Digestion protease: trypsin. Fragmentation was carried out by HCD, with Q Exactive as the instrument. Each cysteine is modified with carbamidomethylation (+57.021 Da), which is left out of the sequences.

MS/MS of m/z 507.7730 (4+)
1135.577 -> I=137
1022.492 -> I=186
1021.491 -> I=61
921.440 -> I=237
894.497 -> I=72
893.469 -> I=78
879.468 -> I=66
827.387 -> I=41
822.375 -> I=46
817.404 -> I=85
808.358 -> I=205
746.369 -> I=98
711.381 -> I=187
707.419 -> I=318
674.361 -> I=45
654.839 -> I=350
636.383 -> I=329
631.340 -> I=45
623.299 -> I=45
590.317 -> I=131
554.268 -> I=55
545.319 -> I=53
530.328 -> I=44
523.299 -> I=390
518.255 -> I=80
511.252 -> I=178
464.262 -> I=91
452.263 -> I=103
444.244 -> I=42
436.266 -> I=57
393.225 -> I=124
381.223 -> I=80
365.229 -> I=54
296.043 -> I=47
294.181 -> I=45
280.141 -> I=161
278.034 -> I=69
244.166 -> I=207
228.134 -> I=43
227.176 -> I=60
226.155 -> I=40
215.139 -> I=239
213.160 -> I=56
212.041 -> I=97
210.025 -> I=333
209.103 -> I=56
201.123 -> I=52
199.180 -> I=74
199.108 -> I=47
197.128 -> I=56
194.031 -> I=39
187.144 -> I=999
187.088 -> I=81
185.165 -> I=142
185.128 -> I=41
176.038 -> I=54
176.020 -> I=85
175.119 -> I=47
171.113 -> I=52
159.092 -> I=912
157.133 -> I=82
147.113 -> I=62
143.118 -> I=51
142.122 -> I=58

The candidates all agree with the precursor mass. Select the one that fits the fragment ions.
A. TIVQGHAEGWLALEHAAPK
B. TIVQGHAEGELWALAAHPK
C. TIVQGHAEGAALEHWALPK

Best fit: B

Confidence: 99%
Peaks accounted for: 147.113 is y1; 157.133 is internal AL-CO; 159.092 is imm W; 185.128 is internal AL; 185.165 is internal IV-CO; 187.144 is a2; 197.128 is b2-H2O; 209.103 is internal HA; 213.160 is internal IV; 215.139 is b2; 226.155 is y2-H2O; 228.134 is internal VQ; 244.166 is y2; 280.141 is internal AAH; 381.223 is y3; 393.225 is internal LAAH; 452.263 is y4; 523.299 is y5; 636.383 is y6; 707.419 is y7; 1022.492 is b10; 1135.577 is b11